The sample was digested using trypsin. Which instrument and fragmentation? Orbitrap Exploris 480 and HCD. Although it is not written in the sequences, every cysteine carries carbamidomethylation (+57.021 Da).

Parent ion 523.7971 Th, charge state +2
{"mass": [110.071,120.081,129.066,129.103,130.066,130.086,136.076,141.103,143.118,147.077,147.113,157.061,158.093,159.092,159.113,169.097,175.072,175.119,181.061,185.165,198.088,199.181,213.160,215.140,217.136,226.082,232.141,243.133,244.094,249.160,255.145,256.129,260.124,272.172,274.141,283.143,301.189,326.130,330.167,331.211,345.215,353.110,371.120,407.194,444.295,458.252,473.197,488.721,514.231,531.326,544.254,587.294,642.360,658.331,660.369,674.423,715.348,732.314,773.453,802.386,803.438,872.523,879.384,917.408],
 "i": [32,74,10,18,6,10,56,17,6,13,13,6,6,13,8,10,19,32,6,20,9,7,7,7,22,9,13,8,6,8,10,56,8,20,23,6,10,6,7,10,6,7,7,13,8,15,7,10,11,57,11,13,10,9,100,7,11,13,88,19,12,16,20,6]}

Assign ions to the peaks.
a2 = 147.077 | b2-H2O = 157.061 | y1-NH3 = 158.093 | b2 = 175.072 | y1 = 175.119 | int. VI-CO = 185.165 | int. VI = 213.160 | int. IE-CO = 215.140 | y2 = 232.141 | int. IE = 243.133 | b3-H2O = 256.129 | b3 = 274.141 | int. IES = 330.167 | y3 = 331.211 | y4 = 444.295 | y5 = 531.326 | y6-H2O = 642.360 | y6 = 660.369 | y7 = 773.453 | y8 = 872.523

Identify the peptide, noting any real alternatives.
SSVIESLVGR, probability 99%

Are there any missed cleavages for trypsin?
No missed cleavages.

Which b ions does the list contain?
b2 and b3.

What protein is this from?
dynamin GTPase (A0A8R2M1A6), residues 39 to 48; the same sequence is also encoded elsewhere (other genes: 4).

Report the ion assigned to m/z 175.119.
The peak at m/z 175.119 is assigned to y1, which represents the last residue (R), charge 1+.